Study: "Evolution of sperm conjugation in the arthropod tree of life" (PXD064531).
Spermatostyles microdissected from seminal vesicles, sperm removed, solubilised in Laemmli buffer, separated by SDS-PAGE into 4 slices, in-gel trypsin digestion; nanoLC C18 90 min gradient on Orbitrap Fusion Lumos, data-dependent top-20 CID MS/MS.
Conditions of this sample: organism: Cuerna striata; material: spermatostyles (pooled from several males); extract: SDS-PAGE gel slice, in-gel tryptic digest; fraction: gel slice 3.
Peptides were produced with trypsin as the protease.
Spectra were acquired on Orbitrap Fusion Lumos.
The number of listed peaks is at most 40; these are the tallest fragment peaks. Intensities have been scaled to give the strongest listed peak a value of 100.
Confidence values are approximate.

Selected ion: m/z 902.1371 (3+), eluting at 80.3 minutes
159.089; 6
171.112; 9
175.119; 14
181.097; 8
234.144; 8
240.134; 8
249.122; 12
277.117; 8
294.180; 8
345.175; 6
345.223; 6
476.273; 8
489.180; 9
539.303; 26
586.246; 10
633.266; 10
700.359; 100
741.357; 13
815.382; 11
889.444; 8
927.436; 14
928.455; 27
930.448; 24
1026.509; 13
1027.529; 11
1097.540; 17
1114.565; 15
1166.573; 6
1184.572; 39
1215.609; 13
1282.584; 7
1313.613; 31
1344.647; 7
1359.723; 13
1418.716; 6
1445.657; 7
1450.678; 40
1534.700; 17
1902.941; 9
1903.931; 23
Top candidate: KQVGIQFPGSLVHESAVWSDVHQR - 90%
Mods: none
Formula: C121H186N36O35
Share of listed intensity explained: 43%
Bond coverage: 10 of 23
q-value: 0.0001
Observed mass: 2703.389 Da
Order not fixed by the main ion series: K1-F7, P8-V12, S19-D20, V21-Q23
Peak assignments:
m/z 159.089: imm. W
m/z 171.112: int. GI
m/z 175.119: y1
m/z 240.134: b2-17
m/z 539.303: y4
m/z 741.357: y6
m/z 927.436: y7
m/z 1026.509: y8
m/z 1097.540: y9
m/z 1166.573: y10-18
m/z 1184.572: y10
m/z 1215.609: y22-18^2
m/z 1313.613: y11
m/z 1450.678: y12
m/z 1903.931: y17